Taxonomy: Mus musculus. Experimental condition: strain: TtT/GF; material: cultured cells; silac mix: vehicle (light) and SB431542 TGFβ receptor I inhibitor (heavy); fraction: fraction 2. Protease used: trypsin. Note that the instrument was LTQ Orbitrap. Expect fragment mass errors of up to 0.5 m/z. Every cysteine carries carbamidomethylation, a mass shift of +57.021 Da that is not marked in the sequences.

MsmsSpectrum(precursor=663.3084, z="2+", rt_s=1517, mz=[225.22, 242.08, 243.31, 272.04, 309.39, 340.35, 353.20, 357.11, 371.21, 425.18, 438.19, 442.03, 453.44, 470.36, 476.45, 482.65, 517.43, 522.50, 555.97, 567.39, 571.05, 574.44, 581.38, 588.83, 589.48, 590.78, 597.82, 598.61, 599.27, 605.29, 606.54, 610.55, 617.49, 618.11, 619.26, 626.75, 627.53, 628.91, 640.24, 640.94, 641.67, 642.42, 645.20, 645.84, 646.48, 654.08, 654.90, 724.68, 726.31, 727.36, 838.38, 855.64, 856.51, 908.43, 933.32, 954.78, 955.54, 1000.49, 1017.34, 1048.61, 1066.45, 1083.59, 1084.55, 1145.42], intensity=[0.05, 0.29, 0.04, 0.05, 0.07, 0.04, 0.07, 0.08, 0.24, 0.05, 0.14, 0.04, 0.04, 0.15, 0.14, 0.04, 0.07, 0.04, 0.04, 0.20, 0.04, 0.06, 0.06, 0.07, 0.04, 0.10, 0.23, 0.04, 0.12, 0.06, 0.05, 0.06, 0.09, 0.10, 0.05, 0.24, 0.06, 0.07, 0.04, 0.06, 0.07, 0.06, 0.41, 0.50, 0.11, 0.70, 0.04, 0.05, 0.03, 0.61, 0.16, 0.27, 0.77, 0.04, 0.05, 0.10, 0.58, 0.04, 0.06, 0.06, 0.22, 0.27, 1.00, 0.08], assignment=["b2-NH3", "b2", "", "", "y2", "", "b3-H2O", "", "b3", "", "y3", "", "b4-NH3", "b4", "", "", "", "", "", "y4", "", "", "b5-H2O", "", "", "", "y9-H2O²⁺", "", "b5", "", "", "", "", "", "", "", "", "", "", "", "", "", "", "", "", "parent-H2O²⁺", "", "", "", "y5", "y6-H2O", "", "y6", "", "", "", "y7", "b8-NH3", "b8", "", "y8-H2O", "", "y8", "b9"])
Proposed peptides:
- LQEVECEEQR(+6) (confident)
Chemical formula: C46[13C]6H86N16O22S
Theoretical neutral mass: 1324.6025 Da
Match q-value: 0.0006
Protein: Sorting nexin-1 (Snx1, Q9WV80)
Observed mass: 1324.602 Da